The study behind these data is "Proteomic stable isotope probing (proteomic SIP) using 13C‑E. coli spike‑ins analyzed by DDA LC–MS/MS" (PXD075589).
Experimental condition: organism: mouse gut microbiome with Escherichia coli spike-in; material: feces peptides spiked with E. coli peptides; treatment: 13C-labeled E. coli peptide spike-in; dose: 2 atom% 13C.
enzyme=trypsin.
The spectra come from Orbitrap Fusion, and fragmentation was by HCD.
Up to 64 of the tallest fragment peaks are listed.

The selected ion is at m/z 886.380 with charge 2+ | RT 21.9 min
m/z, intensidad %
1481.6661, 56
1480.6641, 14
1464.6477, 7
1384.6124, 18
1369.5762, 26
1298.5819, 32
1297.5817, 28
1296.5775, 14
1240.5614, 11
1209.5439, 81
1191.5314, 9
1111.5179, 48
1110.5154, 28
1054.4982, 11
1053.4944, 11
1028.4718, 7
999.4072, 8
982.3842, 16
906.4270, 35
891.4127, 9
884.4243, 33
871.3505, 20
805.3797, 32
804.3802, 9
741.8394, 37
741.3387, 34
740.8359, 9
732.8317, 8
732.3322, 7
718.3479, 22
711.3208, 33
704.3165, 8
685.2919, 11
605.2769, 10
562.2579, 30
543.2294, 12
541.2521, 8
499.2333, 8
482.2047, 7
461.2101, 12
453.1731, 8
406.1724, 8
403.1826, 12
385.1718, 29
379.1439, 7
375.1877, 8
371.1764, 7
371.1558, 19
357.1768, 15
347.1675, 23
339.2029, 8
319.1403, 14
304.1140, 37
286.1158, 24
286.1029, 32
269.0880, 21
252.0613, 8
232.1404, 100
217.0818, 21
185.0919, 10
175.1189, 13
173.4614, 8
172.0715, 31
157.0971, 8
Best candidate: TDSVC(cam)PLQC(cam)PAHSHY
Confidence: 99%
Modified residues: carbamidomethylation on C5 and carbamidomethylation on C9 | Share of listed intensity explained: 32% | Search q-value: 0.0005 | Order not fixed by the main ion series: T1-D2, P6-L7, P10-A11, H14-Y15
Peak identities:
ion	m/z
y10	1209.5439
b3	304.1140
y6	711.3208
b3-18	286.1029
b4-18	385.1718
y11	1369.5762
b2	217.0818
y7	871.3505
y8-17	982.3842
y2	319.1403
y4	543.2294
b4	403.1826
y11^2	685.2919
y10^2	605.2769
y10-18	1191.5314
internal PLQ	339.2029
a4	375.1877
y3	406.1724
internal C(cam)PLQ	499.2333
y8	999.4072
internal C(cam)PL	371.1764